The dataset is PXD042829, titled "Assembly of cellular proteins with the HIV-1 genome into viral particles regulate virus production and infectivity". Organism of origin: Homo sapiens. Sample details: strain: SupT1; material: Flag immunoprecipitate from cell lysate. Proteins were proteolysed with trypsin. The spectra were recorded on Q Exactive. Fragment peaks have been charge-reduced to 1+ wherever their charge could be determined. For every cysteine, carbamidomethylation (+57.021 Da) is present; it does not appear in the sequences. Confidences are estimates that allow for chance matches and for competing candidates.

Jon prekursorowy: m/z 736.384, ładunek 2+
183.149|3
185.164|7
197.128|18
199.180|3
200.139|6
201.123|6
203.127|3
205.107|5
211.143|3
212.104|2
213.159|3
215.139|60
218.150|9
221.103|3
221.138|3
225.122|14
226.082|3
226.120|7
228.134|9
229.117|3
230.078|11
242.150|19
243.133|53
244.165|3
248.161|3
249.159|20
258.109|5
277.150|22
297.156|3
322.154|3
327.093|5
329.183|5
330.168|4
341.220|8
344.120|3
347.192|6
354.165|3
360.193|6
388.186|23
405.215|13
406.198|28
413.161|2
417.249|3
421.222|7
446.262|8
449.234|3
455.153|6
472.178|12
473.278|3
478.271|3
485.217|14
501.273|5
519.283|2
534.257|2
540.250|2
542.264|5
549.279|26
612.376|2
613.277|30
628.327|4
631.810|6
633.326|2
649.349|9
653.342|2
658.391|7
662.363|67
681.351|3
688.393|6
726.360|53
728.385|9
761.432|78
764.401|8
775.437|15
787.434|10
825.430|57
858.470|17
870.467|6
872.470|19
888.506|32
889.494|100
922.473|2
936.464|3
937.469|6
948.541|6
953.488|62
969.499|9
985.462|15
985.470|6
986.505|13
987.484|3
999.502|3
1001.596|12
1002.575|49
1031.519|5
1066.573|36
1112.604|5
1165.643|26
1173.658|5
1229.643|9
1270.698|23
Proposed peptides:
1. ELYLQVIQYM(ox)R, probability 0.99
Mods: oxidation on M10; Elemental formula: C67H106N16O19S; Calculated monoisotopic mass: 1470.7541 Da; Explained intensity: 61%; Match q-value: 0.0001; Source protein: Serine/threonine-protein kinase RIO1 (RIOK1, Q9BRS2); Residues: 302-312; Species: Homo sapiens; Neutral mass: 1470.753 Da; Stretches of unproven order: E1-L2, M10-R11
Labelled peaks:
322.154	y2
485.217	y3
613.277	y4
726.360	y5
825.430	y6
953.488	y7
1066.573	y8
1229.643	y9
243.133	b2
406.198	b3
519.283	b4
421.222	y3-CH4SO
549.279	y4-CH4SO
662.363	y5-CH4SO
761.432	y6-CH4SO
889.494	y7-CH4SO
936.464	y7-NH3
1002.575	y8-CH4SO
1165.643	y9-CH4SO
225.122	b2-H2O
388.186	b3-H2O
501.273	b4-H2O
215.139	a2
341.220	internal LQV
405.215	internal YLQ